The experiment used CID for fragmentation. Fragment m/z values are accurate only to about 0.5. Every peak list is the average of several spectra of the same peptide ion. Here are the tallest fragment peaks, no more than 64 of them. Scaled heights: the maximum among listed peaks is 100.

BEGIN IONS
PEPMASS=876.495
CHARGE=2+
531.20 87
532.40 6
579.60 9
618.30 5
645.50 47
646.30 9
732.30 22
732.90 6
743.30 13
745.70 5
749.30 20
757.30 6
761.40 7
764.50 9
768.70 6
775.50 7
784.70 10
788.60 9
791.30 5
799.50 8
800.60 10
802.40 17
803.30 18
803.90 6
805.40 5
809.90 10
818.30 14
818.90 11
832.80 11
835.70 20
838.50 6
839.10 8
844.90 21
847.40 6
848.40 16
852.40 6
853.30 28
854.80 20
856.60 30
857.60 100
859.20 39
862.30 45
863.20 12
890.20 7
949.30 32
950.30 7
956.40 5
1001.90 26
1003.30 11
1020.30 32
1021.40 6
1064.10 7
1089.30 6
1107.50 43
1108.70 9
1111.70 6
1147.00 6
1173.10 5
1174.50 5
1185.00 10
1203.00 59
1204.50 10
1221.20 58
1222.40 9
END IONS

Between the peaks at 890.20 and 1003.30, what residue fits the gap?
With a residue mass of 113.08, leucine or isoleucine (L/I) matches the gap of 113.10.

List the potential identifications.
1. AIPLALGLLSASNPQMR, 98%

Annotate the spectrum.
531.20	y4
618.30	b7-18
732.30	y6
749.30	b8
803.30	y7
862.30	b9
863.20	b9 13C
890.20	y8
949.30	b10
950.30	b10 13C
1003.30	y9
1020.30	b11
1021.40	b11 13C
1107.50	b12
1108.70	b12 13C
1204.50	b13-17

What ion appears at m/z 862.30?
m/z 862.30: b9, the first 9 residues (AIPLALGLL), charge 1+.

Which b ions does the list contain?
b8, b9, b10, b11 and b12.

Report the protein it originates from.
26S proteasome regulatory subunit rpn1 (rpn1, P87048), residues 670 to 686.

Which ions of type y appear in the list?
y4, y6, y7, y8 and y9.